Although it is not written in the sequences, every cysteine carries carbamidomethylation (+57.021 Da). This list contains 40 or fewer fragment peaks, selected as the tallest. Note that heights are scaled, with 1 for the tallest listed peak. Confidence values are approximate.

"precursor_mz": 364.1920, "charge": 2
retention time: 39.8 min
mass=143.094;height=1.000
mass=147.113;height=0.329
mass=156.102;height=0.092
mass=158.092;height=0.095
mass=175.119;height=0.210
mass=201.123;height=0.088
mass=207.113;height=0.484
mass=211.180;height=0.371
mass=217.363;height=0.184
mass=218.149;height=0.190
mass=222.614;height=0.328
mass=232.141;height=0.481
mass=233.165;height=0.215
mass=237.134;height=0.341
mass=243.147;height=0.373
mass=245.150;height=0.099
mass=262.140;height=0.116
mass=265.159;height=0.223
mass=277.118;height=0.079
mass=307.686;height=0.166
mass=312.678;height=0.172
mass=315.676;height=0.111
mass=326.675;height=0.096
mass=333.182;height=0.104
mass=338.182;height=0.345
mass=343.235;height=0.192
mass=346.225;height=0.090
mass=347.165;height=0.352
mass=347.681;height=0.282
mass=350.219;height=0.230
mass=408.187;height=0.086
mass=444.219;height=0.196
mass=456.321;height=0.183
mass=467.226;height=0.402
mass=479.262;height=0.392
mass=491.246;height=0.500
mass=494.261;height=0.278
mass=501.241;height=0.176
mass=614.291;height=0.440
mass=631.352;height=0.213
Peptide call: HVSADAK, very high, 98%
Molecular formula: C30H50N10O11
Theoretical neutral mass: 726.3661 Da
Precursor mass error: +4.7 ppm
Explained intensity: 14%
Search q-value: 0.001
Source protein: Sorting nexin-29 (SNX29, Q08DX0)
Location: 247-253
Fragment matches: 147.113 = y(1), 201.123 = y(2)-NH3, 218.149 = y(2), 237.134 = b(2), 491.246 = y(5)
Apparently also in the isolation window: VHIEIGPDGR/3 at m/z 364.87, with 175.119 = y(1), 232.141 = y(2), 347.165 = y(3), 350.219 = b(3), 444.219 = y(4), 479.262 = b(4), 501.241 = y(5)

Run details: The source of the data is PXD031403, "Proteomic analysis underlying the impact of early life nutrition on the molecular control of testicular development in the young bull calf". The biological material was derived from Bos taurus. Experimental condition: material: testes parenchyma. The protein sample was treated with trypsin for digestion. Fragmentation: HCD; instrument: Q Exactive.